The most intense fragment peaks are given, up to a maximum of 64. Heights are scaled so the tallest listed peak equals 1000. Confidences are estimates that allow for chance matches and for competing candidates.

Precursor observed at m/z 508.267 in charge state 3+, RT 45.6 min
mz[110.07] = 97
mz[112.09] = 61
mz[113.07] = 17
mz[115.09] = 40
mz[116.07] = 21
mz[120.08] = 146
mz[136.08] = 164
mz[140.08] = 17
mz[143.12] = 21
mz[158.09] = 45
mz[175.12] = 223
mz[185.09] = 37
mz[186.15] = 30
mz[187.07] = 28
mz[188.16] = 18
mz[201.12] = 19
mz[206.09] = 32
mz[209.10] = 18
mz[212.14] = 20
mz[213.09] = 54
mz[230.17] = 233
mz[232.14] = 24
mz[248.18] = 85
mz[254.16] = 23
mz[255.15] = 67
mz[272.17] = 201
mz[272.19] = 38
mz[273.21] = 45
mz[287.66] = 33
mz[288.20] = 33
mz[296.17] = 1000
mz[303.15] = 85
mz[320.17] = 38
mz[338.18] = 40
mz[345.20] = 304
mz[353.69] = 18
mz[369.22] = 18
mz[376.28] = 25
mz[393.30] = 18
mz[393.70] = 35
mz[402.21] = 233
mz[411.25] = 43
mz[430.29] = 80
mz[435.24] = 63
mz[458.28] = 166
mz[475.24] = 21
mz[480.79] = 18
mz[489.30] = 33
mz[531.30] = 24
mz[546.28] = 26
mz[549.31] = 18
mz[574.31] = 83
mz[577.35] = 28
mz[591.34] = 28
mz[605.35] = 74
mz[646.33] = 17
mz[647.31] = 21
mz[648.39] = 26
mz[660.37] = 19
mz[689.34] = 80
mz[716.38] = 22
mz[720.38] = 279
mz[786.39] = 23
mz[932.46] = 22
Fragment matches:
- 175.12: y1
- 272.17: y2
- 591.34: y4
- 296.17: y4²⁺
- 353.69: y5²⁺
- 402.21: y6²⁺
- 345.20: b1
- 458.28: b2
- 605.35: b3
- 720.38: b4
- 932.46: b6
- 158.09: y1-NH3
- 254.16: y2-H2O
- 255.15: y2-NH3
- 411.25: y3-NH3
- 574.31: y4-NH3
- 287.66: y4-NH3²⁺
- 689.34: y5-NH3
- 786.39: y6-NH3
- 393.70: y6-NH3²⁺
- 430.29: a2
- 577.35: a3
- 185.09: int DP-CO
- 213.09: int DP
- 320.17: int YR
- 112.09: imm R-NH3
- 120.08: imm F
- 136.08: imm Y
- 230.17: intact tag
Interpretation: (+229.16)-DIFDPDYRPR
Posterior probability: 99%
Could also be: nothing close
PTMs: a TMT 6/10/11-plex tag on the N-terminus
Formula: C66[13C]4H104N17[15N]O20
Monoisotopic mass: 1521.7779 Da
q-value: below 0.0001
Neutral mass: 1521.779 Da

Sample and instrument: Sample species: Synechococcus elongatus PCC 7942 = FACHB-805. Sample details: strain: PCC 7942. Digested with trypsin. MS used: Q Exactive HF.